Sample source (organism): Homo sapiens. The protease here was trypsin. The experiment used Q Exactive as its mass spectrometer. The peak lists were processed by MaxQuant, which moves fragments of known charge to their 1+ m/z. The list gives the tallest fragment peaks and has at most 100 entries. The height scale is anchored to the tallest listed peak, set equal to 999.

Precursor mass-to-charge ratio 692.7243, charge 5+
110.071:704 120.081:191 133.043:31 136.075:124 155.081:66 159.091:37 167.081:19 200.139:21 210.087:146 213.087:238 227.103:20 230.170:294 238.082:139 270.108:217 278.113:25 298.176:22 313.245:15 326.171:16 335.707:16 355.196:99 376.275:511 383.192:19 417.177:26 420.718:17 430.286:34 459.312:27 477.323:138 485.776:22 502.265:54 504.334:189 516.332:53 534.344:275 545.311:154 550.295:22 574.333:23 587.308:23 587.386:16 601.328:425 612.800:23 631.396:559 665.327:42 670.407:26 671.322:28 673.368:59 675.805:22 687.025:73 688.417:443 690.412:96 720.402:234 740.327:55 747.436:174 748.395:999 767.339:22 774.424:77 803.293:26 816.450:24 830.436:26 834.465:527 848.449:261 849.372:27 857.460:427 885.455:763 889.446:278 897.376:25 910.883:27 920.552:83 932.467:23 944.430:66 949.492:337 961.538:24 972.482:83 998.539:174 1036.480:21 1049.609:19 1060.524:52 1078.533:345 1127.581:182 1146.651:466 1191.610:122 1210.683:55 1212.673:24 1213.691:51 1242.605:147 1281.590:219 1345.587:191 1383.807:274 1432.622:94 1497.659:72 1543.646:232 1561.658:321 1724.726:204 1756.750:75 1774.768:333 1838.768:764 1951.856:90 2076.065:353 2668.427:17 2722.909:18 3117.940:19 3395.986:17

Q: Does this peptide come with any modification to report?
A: Yes, record a TMT 6/10/11-plex tag on the N-terminus, oxidation on M7, carbamidomethylation on C22 and a TMT 6/10/11-plex tag on K27.

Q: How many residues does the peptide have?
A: 27 residues in total.

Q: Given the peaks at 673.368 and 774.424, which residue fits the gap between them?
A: Observed difference: 101.056. Matching residue: threonine (T). Residue mass: 101.048.

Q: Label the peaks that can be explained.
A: 376.275 = y1 +K(tmt) | 477.323 = y2 +T | 534.344 = y3 +G | 631.396 = y4 +P | 688.417 = y5 +G | 848.449 = y6 +C(cam) | 961.538 = y7 +I | 587.308 = y9 2+ +PD | 430.286 = b2 +(tmt)-SL | 545.311 = b3 +D | 673.368 = b4 +Q | 774.424 = b5 +T | 889.446 = b6 +D | 1036.480 = b7 +M(ox) | 1345.587 = b10 +HGD | 1432.622 = b11 +S | 1561.658 = b12 +E | 1724.726 = b13 +Y | 1838.768 = b14 +N | 1951.856 = b15 +I | 459.312 = y2-H2O | 516.332 = y3-H2O | 670.407 = y5-H2O | 335.707 = y5-H2O 2+ | 830.436 = y6-H2O | 972.482 = b7-CH4SO | 1281.590 = b10-CH4SO | 1497.659 = b12-CH4SO | 1543.646 = b12-H2O | 1774.768 = b14-CH4SO | 910.883 = b14-H2O 2+ | 270.108 = int GPD | 326.171 = int PDI | 383.192 = int GPDI | 417.177 = int FGPD | 110.071 = imm H | 120.081 = imm F | 133.043 = imm C(cam) | 136.075 = imm Y | 230.170 = intact tag

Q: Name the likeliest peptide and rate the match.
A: {"(tmt)-SLDQTDM(ox)HGDSEYNIMFGPDIC(cam)GPGTK(tmt)": "very strong"}